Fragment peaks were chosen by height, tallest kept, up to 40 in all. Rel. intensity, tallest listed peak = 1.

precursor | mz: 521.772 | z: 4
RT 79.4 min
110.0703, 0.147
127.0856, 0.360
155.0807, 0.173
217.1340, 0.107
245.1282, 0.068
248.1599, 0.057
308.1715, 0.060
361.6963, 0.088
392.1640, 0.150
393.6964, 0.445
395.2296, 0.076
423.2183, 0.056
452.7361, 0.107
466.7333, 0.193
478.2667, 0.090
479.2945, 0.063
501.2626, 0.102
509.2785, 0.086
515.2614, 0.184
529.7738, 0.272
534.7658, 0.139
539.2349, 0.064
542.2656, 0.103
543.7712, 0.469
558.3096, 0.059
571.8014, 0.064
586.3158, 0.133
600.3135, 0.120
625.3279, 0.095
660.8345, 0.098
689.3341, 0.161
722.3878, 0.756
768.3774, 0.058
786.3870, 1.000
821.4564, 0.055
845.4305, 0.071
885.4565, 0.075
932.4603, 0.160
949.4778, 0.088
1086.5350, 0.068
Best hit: GPSSEALHIGHLVPFM[Oxidation]FTK (99%)
Mods: oxidation on M16 | Chemical formula: C96H146N24O26S | Calculated monoisotopic mass: 2083.0561 Da | Matched intensity: 75% | Protein: Tryptophan--tRNA ligase, cytoplasmic (TGME49_288360, A0A125YPR4) | Protein positions: 381-399 | Organism: Toxoplasma gondii | Precursor neutral mass: 2083.059 Da | Stretches of unproven order: G1-P2, S3-G10, T18-K19
Ions assigned:
248.1599,y2
395.2296,y3
542.2656,y4
689.3341,y5
786.3870,y6
393.6964,y6²⁺
885.4565,y7
155.0807,b2
949.4778,b10
1086.5350,b11
543.7712,b11²⁺
600.3135,b12²⁺
845.4305,b16²⁺
478.2667,y4-CH4SO
722.3878,y6-CH4SO
768.3774,y6-H2O
361.6963,y6-CH4SO²⁺
821.4564,y7-CH4SO
534.7658,b11-H2O²⁺
127.0856,a2
217.1340,int(PF-CO)
245.1282,int(PF)
308.1715,int(HIG)
392.1640,int(PFM[Oxidation])
539.2349,int(PFM[Oxidation]F)
110.0703,imm. H

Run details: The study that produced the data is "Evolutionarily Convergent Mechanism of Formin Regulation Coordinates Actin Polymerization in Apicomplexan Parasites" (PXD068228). The biological material was derived from Toxoplasma gondii ME49. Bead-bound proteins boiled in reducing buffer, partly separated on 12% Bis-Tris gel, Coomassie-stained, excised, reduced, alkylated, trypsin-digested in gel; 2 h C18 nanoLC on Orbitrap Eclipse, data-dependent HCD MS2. Sample conditions: strain: ME49; extract: in-gel tryptic digest. Proteins were digested with trypsin. Spectrometer: Orbitrap Eclipse.